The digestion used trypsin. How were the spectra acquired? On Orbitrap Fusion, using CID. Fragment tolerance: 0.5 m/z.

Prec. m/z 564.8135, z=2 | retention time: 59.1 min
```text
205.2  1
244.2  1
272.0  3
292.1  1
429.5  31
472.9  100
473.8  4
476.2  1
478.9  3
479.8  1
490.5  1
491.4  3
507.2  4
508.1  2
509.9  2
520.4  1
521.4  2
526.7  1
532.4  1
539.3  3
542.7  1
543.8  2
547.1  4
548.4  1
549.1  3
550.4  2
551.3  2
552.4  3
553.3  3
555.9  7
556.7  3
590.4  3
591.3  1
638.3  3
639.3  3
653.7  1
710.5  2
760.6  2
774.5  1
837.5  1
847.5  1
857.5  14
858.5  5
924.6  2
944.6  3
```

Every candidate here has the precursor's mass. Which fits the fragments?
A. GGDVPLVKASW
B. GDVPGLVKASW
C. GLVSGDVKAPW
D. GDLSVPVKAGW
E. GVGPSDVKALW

Option B.

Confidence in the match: very strong
Matched peaks: 205.2 is y1, 292.1 is y2, 429.5 is y8++, 478.9 is y9++, 491.4 is y4, 521.4 is b6-H2O, 539.3 is b6, 555.9 is p-H2O++, 590.4 is y5, 591.3 is y5 M+1, 638.3 is b7, 760.6 is y7, 837.5 is b9, 857.5 is y8, 858.5 is y8 M+1, 924.6 is b10